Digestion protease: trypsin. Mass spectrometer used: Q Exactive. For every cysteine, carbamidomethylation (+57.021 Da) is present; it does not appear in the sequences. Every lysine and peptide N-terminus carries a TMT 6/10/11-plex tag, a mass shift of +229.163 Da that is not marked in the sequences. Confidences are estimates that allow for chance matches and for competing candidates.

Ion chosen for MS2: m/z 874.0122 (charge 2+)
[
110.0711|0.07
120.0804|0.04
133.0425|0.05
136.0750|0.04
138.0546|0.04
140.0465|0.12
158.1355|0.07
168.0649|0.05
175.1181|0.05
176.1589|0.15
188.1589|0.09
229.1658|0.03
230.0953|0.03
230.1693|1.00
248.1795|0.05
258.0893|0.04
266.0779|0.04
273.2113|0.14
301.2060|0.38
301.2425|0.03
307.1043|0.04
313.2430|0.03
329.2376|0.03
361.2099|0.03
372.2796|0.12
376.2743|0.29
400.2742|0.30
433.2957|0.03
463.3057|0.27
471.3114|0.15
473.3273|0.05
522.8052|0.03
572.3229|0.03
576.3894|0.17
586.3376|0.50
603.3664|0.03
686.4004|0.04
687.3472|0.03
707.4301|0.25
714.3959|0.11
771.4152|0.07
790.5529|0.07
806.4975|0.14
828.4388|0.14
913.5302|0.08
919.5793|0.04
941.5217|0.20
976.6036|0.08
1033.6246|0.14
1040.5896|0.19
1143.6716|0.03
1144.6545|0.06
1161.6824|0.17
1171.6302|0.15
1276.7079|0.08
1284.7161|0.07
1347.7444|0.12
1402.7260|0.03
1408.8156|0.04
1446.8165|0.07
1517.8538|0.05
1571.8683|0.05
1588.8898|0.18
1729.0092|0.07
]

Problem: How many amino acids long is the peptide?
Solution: Residues: 13.

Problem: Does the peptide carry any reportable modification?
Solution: No modifications to list.

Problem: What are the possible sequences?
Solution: AVADQGGLVMLSK 0.99

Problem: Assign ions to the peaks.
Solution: 230.1693 -> intact tag, 273.2113 -> a1, 301.2060 -> b1, 372.2796 -> a2, 376.2743 -> y1, 400.2742 -> b2, 463.3057 -> y2, 471.3114 -> b3, 576.3894 -> y3, 586.3376 -> b4, 686.4004 -> a5, 707.4301 -> y4, 714.3959 -> b5, 771.4152 -> b6, 806.4975 -> y5, 828.4388 -> b7, 913.5302 -> a8, 919.5793 -> y6, 941.5217 -> b8, 976.6036 -> y7, 1033.6246 -> y8, 1040.5896 -> b9, 1143.6716 -> y9-H2O, 1144.6545 -> y9-NH3, 1161.6824 -> y9, 1171.6302 -> b10, 1276.7079 -> y10, 1284.7161 -> b11, 1347.7444 -> y11, 1446.8165 -> y12

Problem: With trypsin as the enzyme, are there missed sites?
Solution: No.